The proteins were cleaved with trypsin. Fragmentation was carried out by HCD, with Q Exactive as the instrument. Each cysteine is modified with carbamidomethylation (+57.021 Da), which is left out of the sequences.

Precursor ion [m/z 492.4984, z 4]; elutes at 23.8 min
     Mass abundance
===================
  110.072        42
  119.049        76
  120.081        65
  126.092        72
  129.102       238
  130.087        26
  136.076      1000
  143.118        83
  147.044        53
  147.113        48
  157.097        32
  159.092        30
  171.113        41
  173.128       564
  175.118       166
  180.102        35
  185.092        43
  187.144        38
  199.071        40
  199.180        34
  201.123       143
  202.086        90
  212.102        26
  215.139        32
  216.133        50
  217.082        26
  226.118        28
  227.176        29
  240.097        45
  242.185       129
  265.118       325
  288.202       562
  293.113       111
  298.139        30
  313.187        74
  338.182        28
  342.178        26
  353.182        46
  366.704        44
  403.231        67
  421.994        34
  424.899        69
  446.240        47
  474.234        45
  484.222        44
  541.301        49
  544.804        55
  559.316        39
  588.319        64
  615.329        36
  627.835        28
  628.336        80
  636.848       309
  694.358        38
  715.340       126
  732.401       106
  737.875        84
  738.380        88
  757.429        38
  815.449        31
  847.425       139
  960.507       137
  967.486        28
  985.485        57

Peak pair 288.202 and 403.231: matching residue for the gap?
Spacing 115.029 -> aspartate (D), residue mass 115.027.

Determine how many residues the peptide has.
Peptide length = 17 residues.

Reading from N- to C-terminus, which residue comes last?
Residue: arginine (R).

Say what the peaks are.
175.12 y1
288.20 y2
403.23 y3
732.40 y6
366.70 y6++
847.43 y7
960.51 y8
544.80 y9++
588.32 y10++
636.85 y11++
424.90 y11+++
694.36 y12++
737.88 y13++
293.11 b2
628.34 y5-NH3
627.84 y11-H2O++
265.12 a2
157.10 internal PS-CO
173.13 internal SL-CO
185.09 internal PS
199.07 internal ES-H2O
201.12 internal SL
216.13 internal SK
217.08 internal ES
242.19 internal KL
313.19 internal PSK
541.30 internal PSKLD
136.08 immonium Y
738.38 y13++ isotope

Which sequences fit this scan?
YESLSDPSKLDSNKDLR
Confidence in the match: confident, 99%

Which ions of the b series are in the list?
b2.

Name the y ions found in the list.
y1, y2, y3, y6, y7, y8, y9, y10, y11, y12 and y13.

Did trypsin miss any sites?
Yes: after K9 and K14 (2 in all).